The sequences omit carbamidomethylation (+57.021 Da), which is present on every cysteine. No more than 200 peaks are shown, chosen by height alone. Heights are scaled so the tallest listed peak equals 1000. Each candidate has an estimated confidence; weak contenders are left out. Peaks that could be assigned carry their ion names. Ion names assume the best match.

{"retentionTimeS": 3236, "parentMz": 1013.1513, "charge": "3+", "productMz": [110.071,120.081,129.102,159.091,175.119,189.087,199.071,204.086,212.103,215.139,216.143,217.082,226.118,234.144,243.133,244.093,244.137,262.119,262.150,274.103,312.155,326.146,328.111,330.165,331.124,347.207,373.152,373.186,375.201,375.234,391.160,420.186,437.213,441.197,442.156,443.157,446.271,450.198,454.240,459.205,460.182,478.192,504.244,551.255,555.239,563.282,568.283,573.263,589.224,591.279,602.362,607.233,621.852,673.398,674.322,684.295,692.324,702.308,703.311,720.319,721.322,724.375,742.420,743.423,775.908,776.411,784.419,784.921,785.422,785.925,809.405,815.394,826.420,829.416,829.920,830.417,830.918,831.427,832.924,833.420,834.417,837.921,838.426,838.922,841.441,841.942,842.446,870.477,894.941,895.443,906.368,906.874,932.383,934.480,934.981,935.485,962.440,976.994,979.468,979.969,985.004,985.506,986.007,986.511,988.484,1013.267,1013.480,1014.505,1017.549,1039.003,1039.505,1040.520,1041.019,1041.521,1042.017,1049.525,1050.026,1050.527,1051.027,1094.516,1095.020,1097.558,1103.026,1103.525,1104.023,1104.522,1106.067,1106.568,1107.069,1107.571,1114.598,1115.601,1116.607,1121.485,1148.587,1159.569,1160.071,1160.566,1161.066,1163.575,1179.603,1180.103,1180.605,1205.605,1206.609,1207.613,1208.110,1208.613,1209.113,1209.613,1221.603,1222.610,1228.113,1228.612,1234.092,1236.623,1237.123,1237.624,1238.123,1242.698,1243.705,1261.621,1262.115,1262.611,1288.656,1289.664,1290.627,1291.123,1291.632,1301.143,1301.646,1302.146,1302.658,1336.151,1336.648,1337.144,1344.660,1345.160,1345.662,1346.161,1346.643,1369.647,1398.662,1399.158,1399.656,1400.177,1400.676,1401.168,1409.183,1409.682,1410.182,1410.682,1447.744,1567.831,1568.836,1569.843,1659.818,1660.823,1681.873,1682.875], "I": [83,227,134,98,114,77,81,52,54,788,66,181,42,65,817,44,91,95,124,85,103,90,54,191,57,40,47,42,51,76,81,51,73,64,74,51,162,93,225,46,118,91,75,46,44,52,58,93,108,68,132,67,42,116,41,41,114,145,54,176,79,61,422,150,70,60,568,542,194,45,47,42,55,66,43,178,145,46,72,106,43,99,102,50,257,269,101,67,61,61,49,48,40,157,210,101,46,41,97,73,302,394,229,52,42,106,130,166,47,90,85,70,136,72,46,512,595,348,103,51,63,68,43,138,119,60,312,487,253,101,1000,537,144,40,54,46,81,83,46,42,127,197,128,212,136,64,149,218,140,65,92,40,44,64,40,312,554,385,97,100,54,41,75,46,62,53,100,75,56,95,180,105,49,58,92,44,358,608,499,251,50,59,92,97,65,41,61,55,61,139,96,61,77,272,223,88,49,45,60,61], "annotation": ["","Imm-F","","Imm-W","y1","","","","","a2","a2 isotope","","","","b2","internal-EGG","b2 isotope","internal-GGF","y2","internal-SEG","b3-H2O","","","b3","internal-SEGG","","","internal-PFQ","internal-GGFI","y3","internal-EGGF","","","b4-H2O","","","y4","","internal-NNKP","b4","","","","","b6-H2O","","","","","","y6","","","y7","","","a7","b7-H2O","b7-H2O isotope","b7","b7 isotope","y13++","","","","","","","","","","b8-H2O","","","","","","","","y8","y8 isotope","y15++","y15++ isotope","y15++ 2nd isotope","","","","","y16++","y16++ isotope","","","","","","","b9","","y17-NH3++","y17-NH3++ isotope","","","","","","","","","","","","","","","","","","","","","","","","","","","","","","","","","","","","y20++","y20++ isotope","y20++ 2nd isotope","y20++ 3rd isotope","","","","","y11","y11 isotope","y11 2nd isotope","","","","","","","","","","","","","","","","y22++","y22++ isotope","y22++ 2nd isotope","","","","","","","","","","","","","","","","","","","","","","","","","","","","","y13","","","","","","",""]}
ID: IESEGGFIETWNP[Oxidation]NNKPFQCAGVALSR, fair, 70%
Neutral mass: 3036.432 Da

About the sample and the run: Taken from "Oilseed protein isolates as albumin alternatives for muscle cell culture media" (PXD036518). Conditions of this sample: organism: Glycine max; material: soybean protein isolate; extract: alkaline extraction, acid precipitation, soluble at pH 7.2, ultrafiltration 3 kDa. The digestion used trypsin. The instrument was Orbitrap Exploris 480, and the fragmentation method was HCD.